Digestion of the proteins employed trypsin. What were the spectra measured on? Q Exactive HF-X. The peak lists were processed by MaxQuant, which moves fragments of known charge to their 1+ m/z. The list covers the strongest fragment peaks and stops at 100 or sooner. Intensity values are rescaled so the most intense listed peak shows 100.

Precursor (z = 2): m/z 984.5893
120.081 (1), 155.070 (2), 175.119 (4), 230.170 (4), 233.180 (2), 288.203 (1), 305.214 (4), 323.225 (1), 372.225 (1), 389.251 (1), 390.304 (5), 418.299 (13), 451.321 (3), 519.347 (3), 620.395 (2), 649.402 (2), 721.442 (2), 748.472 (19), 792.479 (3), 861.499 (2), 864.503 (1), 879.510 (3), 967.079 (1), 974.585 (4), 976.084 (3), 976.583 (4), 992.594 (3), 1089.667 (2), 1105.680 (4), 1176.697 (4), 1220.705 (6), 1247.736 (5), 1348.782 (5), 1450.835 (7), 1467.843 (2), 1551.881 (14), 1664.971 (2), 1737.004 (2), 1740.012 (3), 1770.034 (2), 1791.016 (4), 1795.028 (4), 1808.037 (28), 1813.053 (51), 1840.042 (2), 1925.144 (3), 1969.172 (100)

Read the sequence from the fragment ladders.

Neutral precursor mass: 1967.164 Da, from m/z 984.5893 at charge 2+.

y ladder, starting at 19.018 for water plus a proton, read from the C-terminus:
y1 175.119: +156.101 = R
y3 389.251: +214.132 = a gap consistent with L/I + T
y5 649.402: +260.151 = a gap consistent with F + L/I
y6 748.472: +99.070 = V
y8 976.583: +228.111 = a gap consistent with D + L/I, or E + V, or M + P
y9 1089.667: +113.084 = L/I
y10 1176.697: +87.030 = S
y11 1247.736: +71.039 = A
y12 1348.782: +101.046 = T
Taking the last y ion from MH+ leaves 619.39 = residues left unassigned

Stepping through the b ions from the N-terminus, beginning from a proton (1.007):
b1 418.299: +417.292 = L/I with the terminal +304.21
b2 519.347: +101.048 = T
b3 620.395: +101.048 = T
b4 721.442: +101.047 = T
b5 792.479: +71.037 = A
b6 879.510: +87.031 = S
b7 992.594: +113.084 = L/I
b8 1105.680: +113.086 = L/I
b9 1220.705: +115.025 = D

These singly charged ions give only part of the sequence: (+304.21)-LTTTASLLDV<gap 260.151><gap 214.132>R. Each L may be isoleucine.

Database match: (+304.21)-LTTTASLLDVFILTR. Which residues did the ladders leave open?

- FI: calculated 260.152, observed 260.151
- LT: calculated 214.132, observed 214.132
Its calculated mass is 1967.163 Da, and the precursor gives 1967.164.

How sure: firm, 98%
Peaks accounted for: 120.081 imm F, 175.119 y1, 305.214 tag ion, 372.225 y3-NH3, 389.251 y3, 390.304 a1, 418.299 b1, 519.347 b2, 620.395 b3, 649.402 y5, 721.442 b4, 748.472 y6, 792.479 b5, 861.499 b6-H2O, 879.510 b6, 974.585 b7-H2O, 976.084 p-NH3^2, 976.583 y8, 992.594 b7, 1089.667 y9, 1105.680 b8, 1176.697 y10, 1220.705 b9, 1247.736 y11, 1348.782 y12